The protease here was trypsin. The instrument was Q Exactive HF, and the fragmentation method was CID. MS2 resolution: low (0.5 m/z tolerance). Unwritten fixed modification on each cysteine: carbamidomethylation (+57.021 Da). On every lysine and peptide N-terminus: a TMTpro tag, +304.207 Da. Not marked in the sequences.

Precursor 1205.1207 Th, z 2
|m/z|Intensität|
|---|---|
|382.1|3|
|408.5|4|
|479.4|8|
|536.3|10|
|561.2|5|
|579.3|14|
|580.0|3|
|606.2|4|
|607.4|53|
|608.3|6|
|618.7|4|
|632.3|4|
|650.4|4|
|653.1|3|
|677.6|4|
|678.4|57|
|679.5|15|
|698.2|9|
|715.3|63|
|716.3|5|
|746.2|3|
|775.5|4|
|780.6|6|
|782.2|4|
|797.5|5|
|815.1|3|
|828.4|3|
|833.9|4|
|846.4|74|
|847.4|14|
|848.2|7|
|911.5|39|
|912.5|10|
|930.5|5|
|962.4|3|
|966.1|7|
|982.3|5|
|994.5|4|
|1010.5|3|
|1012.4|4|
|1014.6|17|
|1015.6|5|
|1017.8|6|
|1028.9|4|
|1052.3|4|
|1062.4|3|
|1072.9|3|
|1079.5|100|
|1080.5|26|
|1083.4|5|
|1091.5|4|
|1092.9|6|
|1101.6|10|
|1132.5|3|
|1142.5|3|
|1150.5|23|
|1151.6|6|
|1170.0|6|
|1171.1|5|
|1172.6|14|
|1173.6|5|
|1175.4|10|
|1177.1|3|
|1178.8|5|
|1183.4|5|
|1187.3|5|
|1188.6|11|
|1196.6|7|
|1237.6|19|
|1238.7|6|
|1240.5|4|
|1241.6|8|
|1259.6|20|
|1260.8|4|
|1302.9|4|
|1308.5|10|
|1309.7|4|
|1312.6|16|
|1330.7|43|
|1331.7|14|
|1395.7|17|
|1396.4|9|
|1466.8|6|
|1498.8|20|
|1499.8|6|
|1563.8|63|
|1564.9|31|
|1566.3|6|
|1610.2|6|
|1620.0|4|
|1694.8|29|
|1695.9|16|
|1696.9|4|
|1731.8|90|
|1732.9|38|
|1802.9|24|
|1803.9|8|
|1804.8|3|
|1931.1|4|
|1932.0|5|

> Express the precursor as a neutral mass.
2408.227 Da [(m/z − 1.00728) × 2].

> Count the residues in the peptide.
It has 24 residues.

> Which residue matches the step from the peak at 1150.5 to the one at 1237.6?
Subtraction gives 87.1, which matches the residue mass of serine (S) (87.0).

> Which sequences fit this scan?
SSGAAPAPASASAPAPVPGGEAER
Probability: 0.99

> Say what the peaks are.
b2 at 479.4, b3 at 536.3, y5 at 561.2, a4 at 579.3, b4 at 607.4, b4 13C at 608.3, a5 at 650.4, b5 at 678.4, b5 13C at 679.5, y7-NH3 or y15²⁺ at 698.2, y7 at 715.3, y7 13C at 716.3, b6 at 775.5, b7-H2O at 828.4, b7 at 846.4, b7 13C at 847.4, y9 at 911.5, y9 13C at 912.5, y22²⁺ at 966.1, y10 at 982.3, b9 at 1014.6, b9 13C at 1015.6, y11-NH3 at 1062.4, y11 at 1079.5, y11 13C at 1080.5, b10 at 1101.6, y12-H2O at 1132.5, y12 at 1150.5, y12 13C at 1151.6, b11 at 1172.6, b11 13C at 1173.6, y13 at 1237.6, y13 13C at 1238.7, b12-H2O at 1241.6, b12 at 1259.6, y14 at 1308.5, b13-H2O at 1312.6, b13 at 1330.7, b13 13C at 1331.7, y15 at 1395.7, y16 at 1466.8, b15 at 1498.8, b15 13C at 1499.8, y17 at 1563.8, y17 13C at 1564.9, b17 at 1694.8, b17 13C at 1695.9, y19 at 1731.8, y19 13C at 1732.9, y20 at 1802.9, y20 13C at 1803.9

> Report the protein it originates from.
Spastin (SPAST, Q9UBP0), residues 92 to 115.